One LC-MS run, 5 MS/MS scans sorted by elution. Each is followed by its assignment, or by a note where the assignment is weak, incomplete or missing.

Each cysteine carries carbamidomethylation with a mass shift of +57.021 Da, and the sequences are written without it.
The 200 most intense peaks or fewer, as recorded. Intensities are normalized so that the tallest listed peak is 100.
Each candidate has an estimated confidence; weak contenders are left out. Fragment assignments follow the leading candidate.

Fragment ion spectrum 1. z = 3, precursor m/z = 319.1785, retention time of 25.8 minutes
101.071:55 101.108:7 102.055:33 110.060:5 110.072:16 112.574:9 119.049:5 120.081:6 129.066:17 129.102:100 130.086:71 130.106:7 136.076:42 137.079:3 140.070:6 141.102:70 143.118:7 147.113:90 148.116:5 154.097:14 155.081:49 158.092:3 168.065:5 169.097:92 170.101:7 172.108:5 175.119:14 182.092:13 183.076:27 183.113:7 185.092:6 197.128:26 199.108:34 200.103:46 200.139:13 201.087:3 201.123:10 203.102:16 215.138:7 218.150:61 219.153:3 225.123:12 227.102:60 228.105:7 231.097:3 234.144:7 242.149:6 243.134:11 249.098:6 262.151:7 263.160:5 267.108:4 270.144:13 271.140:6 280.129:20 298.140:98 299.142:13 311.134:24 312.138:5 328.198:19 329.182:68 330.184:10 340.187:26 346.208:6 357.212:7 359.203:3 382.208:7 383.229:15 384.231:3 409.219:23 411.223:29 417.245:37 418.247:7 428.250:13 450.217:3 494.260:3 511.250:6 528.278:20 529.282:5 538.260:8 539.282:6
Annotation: 147.113 (y1) | 218.150 (y2) | 346.208 (y3) | 417.245 (y4) | 169.097 (b2) | 298.140 (b3) | 411.223 (b4) | 539.282 (b5) | 129.102 (y1-H2O) | 130.086 (y1-NH3) | 200.139 (y2-H2O) | 201.123 (y2-NH3) | 328.198 (y3-H2O) | 329.182 (y3-NH3) | 528.278 (y5-NH3) | 280.129 (b3-H2O) | 141.102 (a2) | 270.144 (a3) | 383.229 (a4) | 172.108 (int. QA-CO) | 199.108 (int. PE-CO) | 200.103 (int. QA) | 215.138 (int. EL-CO) | 225.123 (int. EL-H2O) | 227.102 (int. PE) | 242.149 (int. LQ) | 243.134 (int. EL) | 271.140 (int. AQA) | 340.187 (int. PEL) | 101.071 (imm. Q) | 101.108 (imm. K) | 102.055 (imm. E) | 130.106 (y1-H2O isotope) | 148.116 (y1 isotope) | 170.101 (b2 isotope) | 219.153 (y2 isotope) | 228.105 (int. PE isotope) | 299.142 (b3 isotope) | 330.184 (y3-NH3 isotope) | 384.231 (a4 isotope) | 418.247 (y4 isotope) | 529.282 (y5-NH3 isotope)
Ranking: {"APELQAQAK": 0.99}
Formula: C41H70N12O14
Backbone bonds with an ion: 7 of 8
From protein: Apolipoprotein A-II (APOA2, P83704)
Species: Equus caballus
Order not fixed by the main ion series: A1-P2

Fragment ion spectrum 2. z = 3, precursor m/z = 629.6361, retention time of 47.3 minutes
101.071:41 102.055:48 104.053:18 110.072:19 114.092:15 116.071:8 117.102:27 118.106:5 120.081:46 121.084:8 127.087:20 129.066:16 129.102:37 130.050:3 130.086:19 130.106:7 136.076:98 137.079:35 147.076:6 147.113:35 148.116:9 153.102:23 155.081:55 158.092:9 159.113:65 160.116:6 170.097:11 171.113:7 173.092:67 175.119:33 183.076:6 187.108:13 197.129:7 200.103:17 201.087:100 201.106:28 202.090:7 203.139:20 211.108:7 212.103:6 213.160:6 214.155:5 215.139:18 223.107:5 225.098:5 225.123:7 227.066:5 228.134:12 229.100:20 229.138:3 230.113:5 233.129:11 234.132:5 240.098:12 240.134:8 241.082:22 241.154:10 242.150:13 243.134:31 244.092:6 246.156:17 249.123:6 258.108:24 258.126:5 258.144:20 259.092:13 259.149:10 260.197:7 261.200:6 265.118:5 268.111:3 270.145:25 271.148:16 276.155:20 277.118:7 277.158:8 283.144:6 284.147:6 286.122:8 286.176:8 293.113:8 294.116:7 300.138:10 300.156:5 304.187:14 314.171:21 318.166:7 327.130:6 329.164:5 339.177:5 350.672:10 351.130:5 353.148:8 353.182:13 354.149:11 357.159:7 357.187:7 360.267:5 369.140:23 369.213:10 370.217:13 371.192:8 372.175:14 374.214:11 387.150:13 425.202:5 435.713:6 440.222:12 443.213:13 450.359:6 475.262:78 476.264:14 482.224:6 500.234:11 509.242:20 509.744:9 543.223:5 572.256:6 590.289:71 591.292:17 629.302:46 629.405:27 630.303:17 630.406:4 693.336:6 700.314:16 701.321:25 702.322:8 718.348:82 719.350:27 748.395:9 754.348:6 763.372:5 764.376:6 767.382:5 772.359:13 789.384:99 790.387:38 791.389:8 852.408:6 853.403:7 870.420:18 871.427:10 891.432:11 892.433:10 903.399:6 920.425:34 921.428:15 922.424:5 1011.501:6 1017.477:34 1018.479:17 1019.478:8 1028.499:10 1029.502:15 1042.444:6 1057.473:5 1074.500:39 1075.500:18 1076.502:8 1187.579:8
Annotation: 175.119 (y1) | 246.156 (y2) | 374.214 (y3) | 475.262 (y4) | 590.289 (y5) | 718.348 (y6) | 789.384 (y7) | 920.425 (y8) | 1017.477 (y9) | 509.242 (y9^2) | 1074.500 (y10) | 1187.579 (y11) | 201.087 (b2) | 314.171 (b3) | 443.213 (b4) | 572.256 (b5) | 700.314 (b6) | 870.420 (b8) | 158.092 (y1-NH3) | 357.187 (y3-NH3) | 701.321 (y6-NH3) | 350.672 (y6-H2O^2) | 772.359 (y7-NH3) | 903.399 (y8-NH3) | 500.234 (y9-H2O^2) | 1057.473 (y10-NH3) | 183.076 (b2-H2O) | 425.202 (b4-H2O) | 852.408 (b8-H2O) | 173.092 (a2) | 286.176 (a3) | 127.087 (int. GP-CO) | 155.081 (int. GP) | 171.113 (int. LG) | 200.103 (int. AQ) | 201.106 (int. PM-CO) | 212.103 (int. TQ-H2O) | 214.155 (int. QL-CO) | 215.139 (int. EL-CO) | 225.123 (int. EL-H2O) | 229.100 (int. PM) | 230.113 (int. TQ) | 240.098 (int. EQ-H2O) | 241.082 (int. EE-H2O) | 242.150 (int. QL) | 243.134 (int. EL) | 244.092 (int. QD) | 258.108 (int. EQ) | 259.092 (int. EE) | 286.122 (int. GPM) | 300.138 (int. PMA) | 353.182 (int. EQL-H2O) | 357.159 (int. GPMA) | 369.140 (int. EEQ-H2O) | 371.192 (int. EQL) | 372.175 (int. ELE) | 387.150 (int. EEQ) | 543.223 (int. PMAQD) | 101.071 (imm. Q) | 102.055 (imm. E) | 104.053 (imm. M) | 202.090 (b2 isotope) | 476.264 (y4 isotope) | 509.744 (y9^2 isotope) | 591.292 (y5 isotope) | 702.322 (y6-NH3 isotope) | 719.350 (y6 isotope) | 790.387 (y7 isotope) | 791.389 (y7 2nd isotope) | 871.427 (b8 isotope) | 921.428 (y8 isotope) | 922.424 (y8 2nd isotope) | 1018.479 (y9 isotope) | 1019.478 (y9 2nd isotope) | 1075.500 (y10 isotope) | 1076.502 (y10 2nd isotope)
Ranking: {"AELEEQLGPMAQDTQAR": 0.99}
Formula: C77H127N23O30S
Backbone bonds with an ion: 15 of 16
From protein: Apolipoprotein E (APOE, F6VBP9)
Species: Equus caballus
Order not fixed by the main ion series: A1-E2

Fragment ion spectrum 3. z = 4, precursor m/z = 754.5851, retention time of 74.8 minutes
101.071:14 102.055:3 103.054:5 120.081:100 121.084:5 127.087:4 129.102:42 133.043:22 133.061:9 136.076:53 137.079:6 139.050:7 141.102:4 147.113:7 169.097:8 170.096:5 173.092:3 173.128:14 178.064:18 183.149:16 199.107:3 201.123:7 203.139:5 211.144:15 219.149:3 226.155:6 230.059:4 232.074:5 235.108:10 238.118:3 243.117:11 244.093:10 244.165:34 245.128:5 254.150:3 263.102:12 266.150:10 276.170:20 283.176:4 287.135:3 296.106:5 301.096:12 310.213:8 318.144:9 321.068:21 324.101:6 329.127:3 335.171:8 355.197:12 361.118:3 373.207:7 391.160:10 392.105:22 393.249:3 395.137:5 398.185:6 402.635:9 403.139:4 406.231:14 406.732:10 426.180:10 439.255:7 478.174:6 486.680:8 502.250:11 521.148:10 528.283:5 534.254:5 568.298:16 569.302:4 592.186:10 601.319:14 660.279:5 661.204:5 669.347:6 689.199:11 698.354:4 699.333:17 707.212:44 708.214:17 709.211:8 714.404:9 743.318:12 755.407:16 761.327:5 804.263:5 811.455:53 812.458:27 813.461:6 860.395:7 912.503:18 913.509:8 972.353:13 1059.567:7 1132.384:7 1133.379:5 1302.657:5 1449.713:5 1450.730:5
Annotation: 147.113 (y1) | 244.165 (y2) | 373.207 (y3) | 502.250 (y4) | 601.319 (y5) | 714.404 (y6) | 811.455 (y7) | 406.231 (y7^2) | 912.503 (y8) | 1059.567 (y9) | 1302.657 (y11) | 1449.713 (y12) | 321.068 (b2) | 392.105 (b3) | 521.148 (b4) | 592.186 (b5) | 707.212 (b6) | 804.263 (b7) | 972.353 (b9) | 1132.384 (b10) | 129.102 (y1-H2O) | 226.155 (y2-H2O) | 355.197 (y3-H2O) | 243.117 (y4-NH3^2) | 689.199 (b6-H2O) | 133.043 (a1) | 141.102 (int. PA-CO) | 169.097 (int. PA) | 173.092 (int. AT) | 173.128 (int. TV-CO) | 183.149 (int. PL-CO) | 199.107 (int. TP) | 201.123 (int. TV) | 211.144 (int. PL) | 232.074 (int. CA) | 235.108 (int. YA) | 244.093 (int. DQ) | 263.102 (int. FD) | 266.150 (int. PPA) | 296.106 (int. CY-CO) | 310.213 (int. PLV) | 324.101 (int. CY) | 329.127 (int. PAC) | 361.118 (int. CAE) | 391.160 (int. FDQ) | 395.137 (int. ACY) | 426.180 (int. PPAC) | 439.255 (int. PLVE) | 568.298 (int. PLVEE) | 660.279 (int. PPACYA) | 101.071 (imm. Q) | 102.055 (imm. E) | 120.081 (imm. F) | 136.076 (imm. Y) | 121.084 (imm. F isotope) | 137.079 (imm. Y isotope) | 406.732 (y7^2 isotope) | 569.302 (int. PLVEE isotope) | 708.214 (b6 isotope) | 709.211 (b6 2nd isotope) | 812.458 (y7 isotope) | 813.461 (y7 2nd isotope) | 913.509 (y8 isotope) | 1133.379 (b10 isotope)
Ranking: {"CCAEADPPACYATVFDQFTPLVEEPK": 0.99}
Formula: C132H195N31O44S3
Backbone bonds with an ion: 19 of 25
From protein: Albumin (ALB, A0A3Q2I2E9)
Species: Equus caballus
Order not fixed by the main ion series: P8-A9, Y11-V14, D16-Q17

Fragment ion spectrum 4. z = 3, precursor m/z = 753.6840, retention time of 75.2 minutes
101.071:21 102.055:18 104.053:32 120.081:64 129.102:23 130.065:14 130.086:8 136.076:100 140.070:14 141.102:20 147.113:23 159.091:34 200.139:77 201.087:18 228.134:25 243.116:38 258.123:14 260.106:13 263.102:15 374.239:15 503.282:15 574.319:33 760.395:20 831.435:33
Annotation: 147.113 (y1) | 374.239 (y3) | 503.282 (y4) | 574.319 (y5) | 760.395 (y6) | 831.435 (y7) | 228.134 (b2) | 129.102 (y1-H2O) | 130.086 (y1-NH3) | 200.139 (a2) | 201.087 (int. AE) | 258.123 (int. AW) | 260.106 (int. MQ) | 263.102 (int. DF) | 101.071 (imm. Q) | 102.055 (imm. E) | 104.053 (imm. M) | 120.081 (imm. F) | 136.076 (imm. Y) | 159.091 (imm. W)
Ranking: {"NLTDFAEQYSMQAWAENLK": 0.90}
Formula: C100H147N25O33S
Backbone bonds with an ion: 7 of 18
From protein: Apolipoprotein B (APOB, A0A3Q2HRX3)
Species: Equus caballus
Order not fixed by the main ion series: N1-L2, T3-Q12, N17-L18

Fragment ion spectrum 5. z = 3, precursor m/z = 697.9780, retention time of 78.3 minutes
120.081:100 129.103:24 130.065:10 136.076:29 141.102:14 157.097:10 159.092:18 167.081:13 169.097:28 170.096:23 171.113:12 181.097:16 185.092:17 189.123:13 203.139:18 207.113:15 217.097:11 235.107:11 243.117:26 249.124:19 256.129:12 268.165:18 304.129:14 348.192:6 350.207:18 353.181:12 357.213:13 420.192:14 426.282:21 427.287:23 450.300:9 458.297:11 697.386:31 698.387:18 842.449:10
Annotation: 189.123 (y2) | 357.213 (y4) | 235.107 (b2) | 171.113 (y2-H2O) | 217.097 (b2-H2O) | 304.129 (b3-H2O) | 207.113 (a2) | 256.129 (int. SPA) | 268.165 (int. PAV) | 353.181 (int. PSPA) | 120.081 (imm. F) | 159.092 (imm. W)
Ranking: {"FSSFWDSTFEDTTPSPAVA": 0.60, "something else": 0.40}

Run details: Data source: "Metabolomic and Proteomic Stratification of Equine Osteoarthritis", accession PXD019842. Taxon: Equus caballus. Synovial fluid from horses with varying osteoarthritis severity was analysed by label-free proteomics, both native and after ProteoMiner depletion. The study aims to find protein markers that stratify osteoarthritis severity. Protease used: trypsin. Source instrument: Q Exactive.